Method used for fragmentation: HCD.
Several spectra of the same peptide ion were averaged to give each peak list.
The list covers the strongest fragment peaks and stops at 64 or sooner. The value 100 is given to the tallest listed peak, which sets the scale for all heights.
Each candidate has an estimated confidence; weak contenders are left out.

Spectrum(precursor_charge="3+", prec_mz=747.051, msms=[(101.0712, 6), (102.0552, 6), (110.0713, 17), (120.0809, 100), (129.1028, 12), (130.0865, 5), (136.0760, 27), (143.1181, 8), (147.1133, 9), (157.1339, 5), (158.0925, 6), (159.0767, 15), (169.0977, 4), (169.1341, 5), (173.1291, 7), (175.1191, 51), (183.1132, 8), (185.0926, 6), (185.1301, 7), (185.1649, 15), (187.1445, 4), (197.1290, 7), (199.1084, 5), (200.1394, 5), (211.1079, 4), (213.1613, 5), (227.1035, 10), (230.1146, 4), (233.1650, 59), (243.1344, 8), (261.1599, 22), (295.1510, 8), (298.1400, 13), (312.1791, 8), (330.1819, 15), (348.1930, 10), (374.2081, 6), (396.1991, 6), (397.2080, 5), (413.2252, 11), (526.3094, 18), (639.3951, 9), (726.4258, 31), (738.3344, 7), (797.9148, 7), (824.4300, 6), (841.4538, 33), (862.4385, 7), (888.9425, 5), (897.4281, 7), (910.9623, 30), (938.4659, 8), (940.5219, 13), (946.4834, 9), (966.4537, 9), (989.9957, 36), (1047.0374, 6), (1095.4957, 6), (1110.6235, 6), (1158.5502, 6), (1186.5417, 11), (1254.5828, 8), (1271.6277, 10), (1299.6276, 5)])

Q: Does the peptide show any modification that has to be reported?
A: Yes. To be listed: a sodium ion in place of a proton on E6.

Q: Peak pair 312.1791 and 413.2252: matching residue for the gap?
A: The distance between the peaks is 101.0461, which fits the residue mass of threonine (T), 101.0477.

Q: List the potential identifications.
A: FLSAPEAVEYGLVDSILTHR with a sodium ion in place of a proton (+21.982 Da); the site is not settled, 0.99

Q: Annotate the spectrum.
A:
m/z 102.0552: imm E
m/z 110.0713: imm H
m/z 120.0809: imm F
m/z 136.0760: imm Y
m/z 158.0925: y1-NH3
m/z 159.0767: internal SA
m/z 169.0977: internal AP
m/z 175.1191: y1
m/z 185.1649: internal LV-CO
m/z 213.1613: internal LV
m/z 233.1650: a2
m/z 261.1599: b2
m/z 295.1510: y2-NH3
m/z 312.1791: y2
m/z 330.1819: b3-H2O
m/z 348.1930: b3
m/z 396.1991: y3-NH3
m/z 413.2252: y3
m/z 526.3094: y4
m/z 639.3951: y5
m/z 726.4258: y6
m/z 824.4300: y7-NH3
m/z 841.4538: y7
m/z 862.4385: y15^2+
m/z 910.9623: y16^2+
m/z 938.4659: a9
m/z 940.5219: y8
m/z 946.4834: y17^2+
m/z 966.4537: b9
m/z 989.9957: y18^2+
m/z 1110.6235: y10
m/z 1158.5502: a11
m/z 1186.5417: b11
m/z 1271.6277: a12
m/z 1299.6276: b12

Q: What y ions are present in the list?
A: y1, y2, y3, y4, y5, y6, y7, y8, y10, y15, y16, y17 and y18.

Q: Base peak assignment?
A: Ion imm F is the peak at m/z 120.0809: the immonium ion of phenylalanine.

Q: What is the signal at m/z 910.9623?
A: The ion y16^2+ accounts for m/z 910.9623: the last 16 residues (PEAVEYGLVDSILTHR), charge 2+.